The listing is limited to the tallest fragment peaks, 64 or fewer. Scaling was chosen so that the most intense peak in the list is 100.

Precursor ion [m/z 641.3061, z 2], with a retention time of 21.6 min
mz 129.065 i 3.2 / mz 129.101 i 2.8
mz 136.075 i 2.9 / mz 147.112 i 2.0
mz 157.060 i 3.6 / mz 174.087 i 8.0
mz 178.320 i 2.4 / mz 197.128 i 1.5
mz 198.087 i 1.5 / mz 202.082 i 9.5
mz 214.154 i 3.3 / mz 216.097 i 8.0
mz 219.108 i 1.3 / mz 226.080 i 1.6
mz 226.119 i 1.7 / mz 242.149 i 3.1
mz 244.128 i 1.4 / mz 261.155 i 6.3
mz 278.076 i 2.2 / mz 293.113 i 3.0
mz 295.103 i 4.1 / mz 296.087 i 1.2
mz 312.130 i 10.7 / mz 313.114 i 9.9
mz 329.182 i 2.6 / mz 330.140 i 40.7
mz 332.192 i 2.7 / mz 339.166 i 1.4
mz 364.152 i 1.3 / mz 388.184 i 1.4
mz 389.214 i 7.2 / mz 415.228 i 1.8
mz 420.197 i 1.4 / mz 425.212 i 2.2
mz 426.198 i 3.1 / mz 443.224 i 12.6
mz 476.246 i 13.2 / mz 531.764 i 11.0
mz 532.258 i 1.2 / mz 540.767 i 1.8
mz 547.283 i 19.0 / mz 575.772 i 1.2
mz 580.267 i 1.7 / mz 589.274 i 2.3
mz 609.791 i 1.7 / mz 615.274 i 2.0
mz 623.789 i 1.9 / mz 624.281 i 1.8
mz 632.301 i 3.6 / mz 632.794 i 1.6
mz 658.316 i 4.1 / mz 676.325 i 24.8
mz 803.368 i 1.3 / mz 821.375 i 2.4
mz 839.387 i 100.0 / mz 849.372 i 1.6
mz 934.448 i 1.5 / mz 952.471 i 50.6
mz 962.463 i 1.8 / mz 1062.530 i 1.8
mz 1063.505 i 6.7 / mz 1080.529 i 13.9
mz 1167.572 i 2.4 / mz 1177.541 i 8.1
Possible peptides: {"NSQIYEASGANK": "firm"}
PTMs: none; Calculated mass: 1280.5997 Da; Error: -1.6 ppm; Intensity explained: 89%; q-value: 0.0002; Order not fixed by the main ion series: none
Peak assignments:
129.065,GA internal
129.101,y1-H2O
136.075,imm. Y
147.112,y1
174.087,a2
198.087,SQ-H2O internal
202.082,b2
214.154,QI-CO internal
216.097,SQ internal
242.149,QI internal
244.128,y2-NH3
261.155,y2
293.113,YE internal
312.130,b3-H2O
313.114,b3-NH3
329.182,SQI internal
330.140,b3
332.192,y3
364.152,YEA internal
389.214,y4
415.228,a4
420.197,y8++
425.212,b4-H2O
426.198,b4-NH3
443.224,b4
476.246,y5
531.764,y10-H2O++
532.258,y10-NH3++
540.767,y10++
547.283,y6
575.772,y11-NH3++
632.301,parent-H2O++
632.794,parent-NH3++
658.316,y7-H2O
676.325,y7
821.375,y8-H2O
839.387,y8
952.471,y9
1063.505,y10-NH3
1080.529,y10
1167.572,y11

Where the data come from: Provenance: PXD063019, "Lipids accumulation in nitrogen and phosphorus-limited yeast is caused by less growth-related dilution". Species in the dataset: Yarrowia lipolytica and Rhodotorula toruloides. Sample details: strain: IFO0880; material: cells; method: label-free data-dependent acquisition, Orbitrap Fusion Lumos. The protease here was trypsin. The technique used to fragment the peptides was HCD.